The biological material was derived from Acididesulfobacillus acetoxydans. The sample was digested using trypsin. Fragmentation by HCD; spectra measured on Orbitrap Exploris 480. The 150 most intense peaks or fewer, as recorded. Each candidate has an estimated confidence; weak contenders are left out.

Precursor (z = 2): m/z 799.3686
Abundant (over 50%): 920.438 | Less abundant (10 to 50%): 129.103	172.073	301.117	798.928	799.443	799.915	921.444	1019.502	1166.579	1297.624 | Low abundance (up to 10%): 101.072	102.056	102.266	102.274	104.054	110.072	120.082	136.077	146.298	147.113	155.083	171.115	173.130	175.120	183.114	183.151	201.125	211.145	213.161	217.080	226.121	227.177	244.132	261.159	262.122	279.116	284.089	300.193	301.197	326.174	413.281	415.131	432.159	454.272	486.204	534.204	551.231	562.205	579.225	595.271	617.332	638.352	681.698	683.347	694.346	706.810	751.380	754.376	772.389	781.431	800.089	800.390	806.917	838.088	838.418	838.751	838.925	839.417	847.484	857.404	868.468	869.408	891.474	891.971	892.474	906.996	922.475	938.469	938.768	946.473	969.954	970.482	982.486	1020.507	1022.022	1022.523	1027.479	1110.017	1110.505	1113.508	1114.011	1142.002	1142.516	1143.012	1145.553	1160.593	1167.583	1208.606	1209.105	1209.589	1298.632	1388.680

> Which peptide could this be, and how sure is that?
{"NGEMFVPEVMMSAR": "99%"}

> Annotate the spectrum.
175.120 y1+; 595.271 y5+; 694.346 y6+; 920.438 y8+; 1019.502 y9+; 1166.579 y10+; 1297.624 y11+; 172.073 b2+; 301.117 b3+; 432.159 b4+; 579.225 b5+; 284.089 b3-NH3+; 415.131 b4-NH3+; 562.205 b5-NH3+; 551.231 a5+; 326.174 internal-VPE; 102.056 immonium E; 104.054 immonium M; 120.082 immonium F; 921.444 y8+ iso1; 1020.507 y9+ iso1; 1167.583 y10+ iso1; 1298.632 y11+ iso1

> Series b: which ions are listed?
b2, b3, b4 and b5.

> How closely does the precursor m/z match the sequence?
The mass error is +8.0 ppm, as the calculated m/z is 799.3622.

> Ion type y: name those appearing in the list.
y1, y5, y6, y8, y9, y10 and y11.

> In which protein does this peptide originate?
Cobalamin (Vitamin B12)-binding domain protein (DEACI_1616, A0A8S0Y0S6), residues 54 to 67.